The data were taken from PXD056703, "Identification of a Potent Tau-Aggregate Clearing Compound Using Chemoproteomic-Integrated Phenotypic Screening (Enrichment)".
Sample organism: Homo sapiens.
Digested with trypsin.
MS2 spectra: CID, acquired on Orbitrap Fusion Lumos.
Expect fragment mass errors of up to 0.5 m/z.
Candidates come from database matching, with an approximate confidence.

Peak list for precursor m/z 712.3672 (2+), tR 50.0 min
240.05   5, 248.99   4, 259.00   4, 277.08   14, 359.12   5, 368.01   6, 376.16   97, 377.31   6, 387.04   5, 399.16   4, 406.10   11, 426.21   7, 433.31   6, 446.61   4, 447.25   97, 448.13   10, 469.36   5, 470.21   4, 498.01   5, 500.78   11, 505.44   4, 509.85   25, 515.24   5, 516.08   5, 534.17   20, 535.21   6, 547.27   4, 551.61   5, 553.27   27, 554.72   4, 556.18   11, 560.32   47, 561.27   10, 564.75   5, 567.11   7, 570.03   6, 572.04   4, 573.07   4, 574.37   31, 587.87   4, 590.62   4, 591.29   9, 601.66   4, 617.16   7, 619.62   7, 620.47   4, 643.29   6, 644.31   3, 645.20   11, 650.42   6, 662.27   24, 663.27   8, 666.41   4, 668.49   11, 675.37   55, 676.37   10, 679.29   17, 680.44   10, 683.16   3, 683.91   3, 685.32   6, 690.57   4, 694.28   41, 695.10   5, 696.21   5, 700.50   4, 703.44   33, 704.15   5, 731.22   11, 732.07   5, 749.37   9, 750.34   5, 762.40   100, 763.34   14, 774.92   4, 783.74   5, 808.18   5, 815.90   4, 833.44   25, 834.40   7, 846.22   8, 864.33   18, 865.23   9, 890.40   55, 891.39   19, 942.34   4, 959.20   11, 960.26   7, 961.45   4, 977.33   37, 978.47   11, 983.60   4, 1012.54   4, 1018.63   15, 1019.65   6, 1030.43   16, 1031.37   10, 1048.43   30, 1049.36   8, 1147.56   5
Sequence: FEEQGASDLAK[TMT6plex]
ID confidence: 99%
Other possibilities: none close
Modifications: a TMT 6/10/11-plex tag on K11
Precursor mass error: +0.3 ppm
Share of listed intensity explained: 72%
From protein: Elongation factor-like GTPase 1 (EFL1, Q7Z2Z2)
Stretches of unproven order: F1-E2
Annotation: y5 (762.40), y1 (376.16), y2 (447.25), y7 (890.40), y4 (675.37), y3 (560.32), b9 (977.33), parent-H2O²⁺ (703.44), y9²⁺ (574.37), b10 (1048.43), y8²⁺ (509.85), y6 (833.44), b6 (662.27), b4 (534.17), y7 13C (891.39), b8 (864.33), b10-H2O (1030.43), y8 (1018.63), y5 13C (763.34), b2 (277.08), b6-NH3 (645.20), b7-H2O (731.22), b3 (406.10), y8-H2O²⁺ (500.78), b9 13C (978.47), y2 13C (448.13), y4 13C (676.37), y3 13C (561.27), b7 (749.37), b8 13C (865.23), b5 (591.29), b6 13C (663.27), b10 13C (1049.36), b8-H2O (846.22), y6 13C (834.40), b4 13C (535.21), y8 13C (1019.65), y1 13C (377.31), b7 13C (750.34), b7-H2O 13C (732.07), y9 (1147.56), b2-H2O (259.00), a2 (248.99)